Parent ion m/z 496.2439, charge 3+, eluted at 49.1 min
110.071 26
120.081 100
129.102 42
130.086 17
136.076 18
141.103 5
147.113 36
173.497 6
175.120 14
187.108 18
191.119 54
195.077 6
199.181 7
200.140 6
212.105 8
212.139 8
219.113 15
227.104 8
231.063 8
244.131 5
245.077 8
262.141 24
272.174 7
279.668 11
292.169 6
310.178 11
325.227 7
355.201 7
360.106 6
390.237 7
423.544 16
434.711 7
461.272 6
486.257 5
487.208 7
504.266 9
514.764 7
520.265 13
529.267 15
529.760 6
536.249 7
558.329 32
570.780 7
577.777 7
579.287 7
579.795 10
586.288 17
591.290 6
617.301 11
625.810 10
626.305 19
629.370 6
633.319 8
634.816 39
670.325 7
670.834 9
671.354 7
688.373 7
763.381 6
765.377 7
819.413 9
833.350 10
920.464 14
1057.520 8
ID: FAPNHTK[+58.0055]ELEDK
Conf.: 0.75
Marked peaks:
y1+ 147.113
y2+ 262.141
y4+ 504.266
y5+ 633.319
y6+ 819.413
y7+ 920.464
y8+ 1057.520
y8++ 529.267
y9++ 586.288
y10++ 634.816
y10+++ 423.544
y11++ 670.325
b2+ 219.113
y1-H2O+ 129.102
y1-NH3+ 130.086
y2-H2O+ 244.131
y4-H2O+ 486.257
y8-H2O++ 520.265
y9-NH3++ 577.777
y10-H2O++ 625.810
y10-NH3++ 626.305
a2+ 191.119
PN internal 212.105
ED internal 245.077
ELED internal 487.208
Imm-H 110.071
Imm-F 120.081

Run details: Organism: Homo sapiens. Recorded for this sample: material: immortalized podocytes, streptavidin pulldown; treatment: BioID bait Rac1; genotype: wild type. Digested with trypsin. Run on Orbitrap Fusion.